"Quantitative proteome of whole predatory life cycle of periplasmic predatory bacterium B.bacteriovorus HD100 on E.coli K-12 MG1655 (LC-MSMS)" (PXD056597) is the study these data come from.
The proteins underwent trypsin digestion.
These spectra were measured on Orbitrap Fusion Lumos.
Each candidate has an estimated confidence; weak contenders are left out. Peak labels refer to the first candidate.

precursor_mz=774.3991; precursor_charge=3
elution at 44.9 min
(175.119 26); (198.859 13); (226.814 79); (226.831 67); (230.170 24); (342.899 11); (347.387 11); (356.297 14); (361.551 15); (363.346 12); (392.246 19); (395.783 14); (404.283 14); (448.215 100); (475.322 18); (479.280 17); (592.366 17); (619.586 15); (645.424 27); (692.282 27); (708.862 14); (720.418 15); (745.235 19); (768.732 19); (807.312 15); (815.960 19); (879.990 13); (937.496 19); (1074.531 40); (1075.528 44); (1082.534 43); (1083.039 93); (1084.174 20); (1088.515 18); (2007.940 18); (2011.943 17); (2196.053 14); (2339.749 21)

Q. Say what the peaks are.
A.
175.119: y(1)+
448.215: y(4)+
692.282: y(6)+
807.312: y(7)+
392.246: b(1)+
479.280: b(2)+
592.366: b(3)+
720.418: b(4)+
879.990: b(10)++
937.496: b(11)++
768.732: parent-NH3+++

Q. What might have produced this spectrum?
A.
  (+304.21)-SSLQAYQK(+304.21)DEDGTDR (confidence 99%)